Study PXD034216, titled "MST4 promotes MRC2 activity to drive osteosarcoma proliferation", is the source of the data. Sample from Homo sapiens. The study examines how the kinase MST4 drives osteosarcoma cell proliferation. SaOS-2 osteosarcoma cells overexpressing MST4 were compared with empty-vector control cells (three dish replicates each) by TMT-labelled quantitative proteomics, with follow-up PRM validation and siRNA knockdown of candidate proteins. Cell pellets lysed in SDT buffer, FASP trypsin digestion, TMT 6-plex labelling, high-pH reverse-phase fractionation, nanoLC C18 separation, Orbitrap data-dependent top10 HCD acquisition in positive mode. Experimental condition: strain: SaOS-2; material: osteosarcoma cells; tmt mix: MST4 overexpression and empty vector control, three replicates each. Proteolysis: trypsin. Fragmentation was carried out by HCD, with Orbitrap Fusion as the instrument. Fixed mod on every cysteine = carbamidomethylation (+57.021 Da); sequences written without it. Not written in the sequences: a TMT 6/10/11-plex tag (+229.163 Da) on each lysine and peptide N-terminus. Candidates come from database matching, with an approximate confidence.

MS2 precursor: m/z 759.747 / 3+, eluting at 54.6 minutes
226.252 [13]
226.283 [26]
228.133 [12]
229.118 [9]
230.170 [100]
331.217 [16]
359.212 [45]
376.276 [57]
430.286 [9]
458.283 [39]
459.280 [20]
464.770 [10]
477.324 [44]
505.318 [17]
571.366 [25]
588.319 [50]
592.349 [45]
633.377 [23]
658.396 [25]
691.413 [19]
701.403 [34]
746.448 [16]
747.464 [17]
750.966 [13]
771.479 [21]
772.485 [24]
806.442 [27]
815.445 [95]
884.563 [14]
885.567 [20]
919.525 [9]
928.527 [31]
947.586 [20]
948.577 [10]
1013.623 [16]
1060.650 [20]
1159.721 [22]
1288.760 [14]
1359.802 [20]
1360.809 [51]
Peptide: TAGELNLLDSDLDVDTK (prob. 0.99)
PTMs: only the fixed ones
Elemental formula: C92[13C]8H167N21[15N]2O36
Calculated monoisotopic mass: 2276.2153 Da
Cleavages seen: 12 of 16
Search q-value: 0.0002
Protein: Synaptojanin-2 (SYNJ2, O15056)
Location: 816-832
Taxon: Homo sapiens
Observed mass: 2276.219 Da
Fragment matches: 230.170 is whole tag | 815.445 is b6 | 376.276 is y1 | 588.319 is b4 | 592.349 is y3 | 477.324 is y2 | 701.403 is b5 | 928.527 is b7 | 806.442 is y5 | 459.280 is b3 | 691.413 is y4 | 331.217 is b1 | 228.133 is internal LN | 229.118 is internal LD | 919.525 is y6